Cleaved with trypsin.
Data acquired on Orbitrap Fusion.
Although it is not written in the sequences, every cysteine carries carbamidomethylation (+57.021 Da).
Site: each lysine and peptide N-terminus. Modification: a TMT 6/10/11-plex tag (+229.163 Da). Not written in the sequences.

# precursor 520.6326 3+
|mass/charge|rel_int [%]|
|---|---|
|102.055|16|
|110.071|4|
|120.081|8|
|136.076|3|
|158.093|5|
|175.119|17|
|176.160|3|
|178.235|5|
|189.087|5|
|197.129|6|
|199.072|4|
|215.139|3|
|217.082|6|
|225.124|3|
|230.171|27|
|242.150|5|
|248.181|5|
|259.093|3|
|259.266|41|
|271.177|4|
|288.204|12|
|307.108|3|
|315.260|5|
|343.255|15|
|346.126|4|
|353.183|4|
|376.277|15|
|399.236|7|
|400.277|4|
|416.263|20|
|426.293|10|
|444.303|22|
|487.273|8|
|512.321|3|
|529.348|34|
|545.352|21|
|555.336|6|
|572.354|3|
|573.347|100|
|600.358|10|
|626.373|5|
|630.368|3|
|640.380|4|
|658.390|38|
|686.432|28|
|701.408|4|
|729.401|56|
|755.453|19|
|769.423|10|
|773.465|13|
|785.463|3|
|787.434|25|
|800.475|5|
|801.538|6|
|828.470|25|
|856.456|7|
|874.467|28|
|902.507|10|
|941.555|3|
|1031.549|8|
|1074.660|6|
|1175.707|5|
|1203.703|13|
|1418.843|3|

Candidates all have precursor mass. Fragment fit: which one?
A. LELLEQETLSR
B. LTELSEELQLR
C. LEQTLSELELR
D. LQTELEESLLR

Choose B, LTELSEELQLR. Series b and y, matched ions: 2 for A, 14 for B, 5 for C and 5 for D.

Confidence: secure
Ion assignments: 102.055 -> Imm-E | 158.093 -> y1-NH3 | 175.119 -> y1 | 189.087 -> int. SE-CO | 199.072 -> int. SE-H2O | 217.082 -> int. SE | 230.171 -> whole tag | 242.150 -> int. LQ | 259.093 -> int. EE | 271.177 -> y2-NH3 | 288.204 -> y2 | 315.260 -> a1 | 343.255 -> b1 | 346.126 -> int. SEE | 399.236 -> y3-NH3 | 416.263 -> y3 | 426.293 -> b2-H2O | 444.303 -> b2 | 512.321 -> y4-NH3 | 529.348 -> y4 | 545.352 -> a3 | 555.336 -> b3-H2O | 573.347 -> b3 | 640.380 -> y5-H2O | 658.390 -> y5 | 686.432 -> b4 | 755.453 -> b5-H2O | 769.423 -> y6-H2O | 773.465 -> b5 | 787.434 -> y6 | 856.456 -> y7-H2O | 874.467 -> y7 | 902.507 -> b6 | 1031.549 -> b7